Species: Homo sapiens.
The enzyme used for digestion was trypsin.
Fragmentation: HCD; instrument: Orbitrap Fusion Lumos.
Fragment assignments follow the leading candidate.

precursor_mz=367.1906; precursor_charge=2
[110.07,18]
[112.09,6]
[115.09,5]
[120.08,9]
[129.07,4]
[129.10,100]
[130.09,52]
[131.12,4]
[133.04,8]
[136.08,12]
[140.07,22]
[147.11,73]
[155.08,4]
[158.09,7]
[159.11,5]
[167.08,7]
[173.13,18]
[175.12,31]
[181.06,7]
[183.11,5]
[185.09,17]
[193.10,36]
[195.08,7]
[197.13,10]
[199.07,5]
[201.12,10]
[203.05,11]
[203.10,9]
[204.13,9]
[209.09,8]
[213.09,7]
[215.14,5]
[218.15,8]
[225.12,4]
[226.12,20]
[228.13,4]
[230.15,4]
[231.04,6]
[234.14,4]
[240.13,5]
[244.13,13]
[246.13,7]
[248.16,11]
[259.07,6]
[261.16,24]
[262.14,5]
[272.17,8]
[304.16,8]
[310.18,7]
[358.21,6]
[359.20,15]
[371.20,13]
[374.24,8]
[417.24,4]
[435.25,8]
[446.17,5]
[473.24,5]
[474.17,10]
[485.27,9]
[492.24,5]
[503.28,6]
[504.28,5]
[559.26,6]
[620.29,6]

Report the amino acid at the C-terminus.
Lysine, written K.

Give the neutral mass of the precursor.
M = (m/z − 1.00728) × 2 = 732.367 Da.

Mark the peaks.
y1+ 147.11 | y2+ 262.14 | y6+ 620.29 | b2+ 215.14 | y1-H2O+ 129.10 | y1-NH3+ 130.09 | y2-H2O+ 244.13 | b2-H2O+ 197.13

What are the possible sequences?
1. LTAADDK (prob. 90%)

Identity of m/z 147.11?
m/z 147.11 is identified as y1+, representing the last residue (K), charge 1+.

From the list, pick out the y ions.
y1, y2 and y6.

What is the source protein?
GTPase-activating protein and VPS9 domain-containing protein 1 (GAPVD1, Q14C86), residues 1275 to 1281.

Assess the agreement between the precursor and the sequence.
The error is +1.7 ppm, given a calculated m/z of 367.1900.